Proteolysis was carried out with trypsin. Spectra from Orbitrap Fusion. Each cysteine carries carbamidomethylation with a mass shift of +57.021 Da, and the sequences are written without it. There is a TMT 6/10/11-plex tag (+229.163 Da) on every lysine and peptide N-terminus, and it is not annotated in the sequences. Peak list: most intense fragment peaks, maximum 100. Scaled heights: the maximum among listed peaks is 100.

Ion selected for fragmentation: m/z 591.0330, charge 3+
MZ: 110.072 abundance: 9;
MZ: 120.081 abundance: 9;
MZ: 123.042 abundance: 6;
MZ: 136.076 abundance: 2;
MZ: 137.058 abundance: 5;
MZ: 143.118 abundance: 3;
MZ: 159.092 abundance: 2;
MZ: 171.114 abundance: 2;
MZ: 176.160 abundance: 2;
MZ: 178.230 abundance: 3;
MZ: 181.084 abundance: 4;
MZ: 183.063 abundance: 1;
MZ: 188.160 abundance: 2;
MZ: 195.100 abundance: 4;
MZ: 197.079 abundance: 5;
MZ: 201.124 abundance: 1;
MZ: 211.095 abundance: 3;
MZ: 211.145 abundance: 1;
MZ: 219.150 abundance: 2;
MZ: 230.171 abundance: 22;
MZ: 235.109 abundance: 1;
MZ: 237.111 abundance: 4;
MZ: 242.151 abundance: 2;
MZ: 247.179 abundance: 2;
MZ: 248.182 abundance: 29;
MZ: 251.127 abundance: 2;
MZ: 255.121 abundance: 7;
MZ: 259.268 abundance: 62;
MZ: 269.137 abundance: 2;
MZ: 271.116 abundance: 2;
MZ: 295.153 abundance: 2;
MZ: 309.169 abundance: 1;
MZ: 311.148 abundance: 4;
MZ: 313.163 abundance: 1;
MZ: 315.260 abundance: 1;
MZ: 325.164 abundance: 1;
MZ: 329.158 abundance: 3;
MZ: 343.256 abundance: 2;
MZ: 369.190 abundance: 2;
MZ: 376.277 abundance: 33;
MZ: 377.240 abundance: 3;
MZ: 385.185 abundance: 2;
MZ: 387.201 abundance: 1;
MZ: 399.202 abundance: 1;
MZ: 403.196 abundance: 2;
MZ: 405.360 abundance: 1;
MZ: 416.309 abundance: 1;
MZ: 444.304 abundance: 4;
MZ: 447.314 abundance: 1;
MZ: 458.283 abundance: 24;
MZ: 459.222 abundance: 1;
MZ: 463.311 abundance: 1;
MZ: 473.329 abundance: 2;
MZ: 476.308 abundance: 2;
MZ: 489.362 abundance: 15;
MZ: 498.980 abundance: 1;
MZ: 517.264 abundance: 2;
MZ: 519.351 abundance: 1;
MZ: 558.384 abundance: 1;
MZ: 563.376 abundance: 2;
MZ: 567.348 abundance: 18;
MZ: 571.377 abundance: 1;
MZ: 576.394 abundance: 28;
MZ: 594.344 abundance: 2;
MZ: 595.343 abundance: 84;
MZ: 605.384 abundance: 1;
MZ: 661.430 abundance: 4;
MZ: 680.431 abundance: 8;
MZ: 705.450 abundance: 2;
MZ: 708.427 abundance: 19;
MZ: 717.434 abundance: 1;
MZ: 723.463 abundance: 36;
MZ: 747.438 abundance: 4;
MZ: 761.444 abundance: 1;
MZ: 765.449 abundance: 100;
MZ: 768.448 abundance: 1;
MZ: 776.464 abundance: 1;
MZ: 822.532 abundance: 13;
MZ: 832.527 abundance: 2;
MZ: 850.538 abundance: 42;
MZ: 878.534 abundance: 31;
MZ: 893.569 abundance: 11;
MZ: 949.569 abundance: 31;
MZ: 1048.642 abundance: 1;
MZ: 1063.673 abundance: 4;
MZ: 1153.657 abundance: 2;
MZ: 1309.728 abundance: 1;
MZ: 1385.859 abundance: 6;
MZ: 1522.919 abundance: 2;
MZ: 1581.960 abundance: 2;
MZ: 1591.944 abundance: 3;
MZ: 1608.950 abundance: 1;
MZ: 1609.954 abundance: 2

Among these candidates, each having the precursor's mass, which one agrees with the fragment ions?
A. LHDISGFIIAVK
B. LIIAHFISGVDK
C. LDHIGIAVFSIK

Best fit: C
The b and y ions that match come to 5 for A, 2 for B and 15 for C.

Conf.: near certain
Marked peaks: immonium H 110.072, immonium F 120.081, int(IG-CO) 143.118, int(IG) 171.114, int(SI) 201.124, whole tag 230.171, int(FS) 235.109, int(GIA) 242.151, a(1) 315.260, b(1) 343.256, y(1) 376.277, b(2) 458.283, y(2) 489.362, y(3)-H2O 558.384, a(3) 567.348, y(3) 576.394, b(3) 595.343, a(4) 680.431, y(4)-H2O 705.450, b(4) 708.427, y(4) 723.463, b(5)-H2O 747.438, b(5) 765.449, y(5) 822.532, a(6) 850.538, b(6) 878.534, y(6) 893.569, b(7) 949.569, b(8) 1048.642, y(8) 1063.673